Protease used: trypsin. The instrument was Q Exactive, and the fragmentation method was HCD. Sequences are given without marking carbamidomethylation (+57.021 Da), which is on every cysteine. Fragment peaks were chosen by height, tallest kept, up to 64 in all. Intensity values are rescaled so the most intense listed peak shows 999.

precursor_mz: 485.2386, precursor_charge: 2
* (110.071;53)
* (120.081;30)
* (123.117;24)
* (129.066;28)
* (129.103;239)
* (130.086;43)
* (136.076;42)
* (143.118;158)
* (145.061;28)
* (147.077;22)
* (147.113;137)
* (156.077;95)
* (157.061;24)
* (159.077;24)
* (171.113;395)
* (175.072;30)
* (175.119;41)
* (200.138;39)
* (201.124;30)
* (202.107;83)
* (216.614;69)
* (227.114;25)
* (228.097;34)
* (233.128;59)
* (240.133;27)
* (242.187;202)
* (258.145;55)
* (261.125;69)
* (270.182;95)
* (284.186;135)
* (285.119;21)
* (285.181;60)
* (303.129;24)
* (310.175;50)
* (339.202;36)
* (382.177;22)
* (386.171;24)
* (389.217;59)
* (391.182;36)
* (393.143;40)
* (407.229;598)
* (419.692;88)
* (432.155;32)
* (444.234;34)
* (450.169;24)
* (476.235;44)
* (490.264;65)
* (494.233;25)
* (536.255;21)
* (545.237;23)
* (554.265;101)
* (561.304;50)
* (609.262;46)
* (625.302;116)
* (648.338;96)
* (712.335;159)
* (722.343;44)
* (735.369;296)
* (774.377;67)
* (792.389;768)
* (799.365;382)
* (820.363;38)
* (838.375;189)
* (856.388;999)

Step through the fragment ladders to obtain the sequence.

The 2+ precursor ion, m/z 485.2386, has neutral mass 968.463 Da.

y ladder from the C-terminus, baseline water + proton = 19.018:
y1 147.113: +128.095 = K
y2 310.175: +163.062 = Y
y3 407.229: +97.054 = P
y4 554.265: +147.036 = M(+15.99)
y5 625.302: +71.037 = A
y6 712.335: +87.033 = S
y7 799.365: +87.030 = S
y8 856.388: +57.023 = G
Between the last y ion and the whole peptide (MH+): 113.08 = L/I

We read the b series from the N-terminus, starting from a proton (1.007):
b2 171.113: +170.106 = a gap consistent with A + V, or G + L/I
b3 258.145: +87.032 = S

Spectrum assigned to IGSSAM[Oxidation]PYK (calc. 968.464 Da). Note that the steps do not separate L from I.

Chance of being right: 99%
Explained peaks:
m/z 147.113: y1
m/z 310.175: y2
m/z 407.229: y3
m/z 554.265: y4
m/z 625.302: y5
m/z 712.335: y6
m/z 799.365: y7
m/z 856.388: y8
m/z 171.113: b2
m/z 258.145: b3
m/z 129.103: y1-H2O
m/z 130.086: y1-NH3
m/z 389.217: y3-H2O
m/z 490.264: y4-CH4SO
m/z 536.255: y4-H2O
m/z 561.304: y5-CH4SO
m/z 648.338: y6-CH4SO
m/z 735.369: y7-CH4SO
m/z 391.182: y7-H2O(2+)
m/z 792.389: y8-CH4SO
m/z 838.375: y8-H2O
m/z 419.692: y8-H2O(2+)
m/z 240.133: b3-H2O
m/z 545.237: b6-H2O
m/z 143.118: a2
m/z 476.235: p-H2O(2+)
m/z 145.061: int(GS)
m/z 147.077: int(SS-CO)
m/z 157.061: int(SS-H2O)
m/z 159.077: int(SA)
m/z 175.072: int(SS)
m/z 233.128: int(PY-CO)
m/z 261.125: int(PY)
m/z 303.129: int(GSSA)
m/z 393.143: int(SSAM[Oxidation])
m/z 136.076: immonium Y